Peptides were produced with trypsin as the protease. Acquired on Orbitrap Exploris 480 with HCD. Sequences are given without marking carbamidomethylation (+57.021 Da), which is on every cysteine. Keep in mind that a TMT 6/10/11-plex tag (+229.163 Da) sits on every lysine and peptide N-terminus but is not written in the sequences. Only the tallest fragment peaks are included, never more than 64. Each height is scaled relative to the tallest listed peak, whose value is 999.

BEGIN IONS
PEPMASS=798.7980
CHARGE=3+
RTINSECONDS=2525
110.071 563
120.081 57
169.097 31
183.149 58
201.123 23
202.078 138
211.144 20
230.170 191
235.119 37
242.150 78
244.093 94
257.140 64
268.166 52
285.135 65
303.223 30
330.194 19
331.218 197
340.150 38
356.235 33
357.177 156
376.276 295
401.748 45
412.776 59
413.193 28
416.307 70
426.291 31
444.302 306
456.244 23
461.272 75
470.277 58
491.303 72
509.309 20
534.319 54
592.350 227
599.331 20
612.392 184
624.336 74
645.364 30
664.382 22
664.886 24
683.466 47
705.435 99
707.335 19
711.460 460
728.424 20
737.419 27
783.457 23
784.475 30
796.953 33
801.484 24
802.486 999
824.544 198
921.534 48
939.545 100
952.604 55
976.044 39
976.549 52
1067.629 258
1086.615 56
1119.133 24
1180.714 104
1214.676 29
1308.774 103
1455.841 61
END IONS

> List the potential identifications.
TIPAVLQDIQFHPITDK
Match confidence: 99%

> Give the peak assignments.
* 376.276 = y1
* 491.303 = y2
* 592.350 = y3
* 705.435 = y4
* 802.486 = y5
* 401.748 = y5 2+
* 939.545 = y6
* 470.277 = y6 2+
* 1086.615 = y7
* 1214.676 = y8
* 664.382 = y9 2+
* 976.044 = y15 2+
* 331.218 = b1
* 444.302 = b2
* 612.392 = b4
* 711.460 = b5
* 824.544 = b6
* 952.604 = b7
* 1067.629 = b8
* 1180.714 = b9
* 1308.774 = b10
* 1455.841 = b11
* 796.953 = b12 2+
* 784.475 = y5-H2O
* 921.534 = y6-H2O
* 461.272 = y6-H2O 2+
* 599.331 = y8-NH3 2+
* 426.291 = b2-H2O
* 303.223 = a1
* 416.307 = a2
* 683.466 = a5
* 169.097 = int(PA)
* 183.149 = int(IP-CO)
* 211.144 = int(IP)
* 235.119 = int(HP)
* 242.150 = int(LQ)
* 244.093 = int(QD)
* 257.140 = int(FH-CO)
* 268.166 = int(PAV)
* 285.135 = int(FH)
* 357.177 = int(LQD)
* 413.193 = int(QFH)
* 456.244 = int(VLQD)
* 509.309 = int(PAVLQ)
* 624.336 = int(PAVLQD)
* 110.071 = immonium H
* 120.081 = immonium F
* 230.170 = intact tag
* 664.886 = y9 2+ iso1
* 976.549 = y15 2+ iso1

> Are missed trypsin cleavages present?
No site was missed.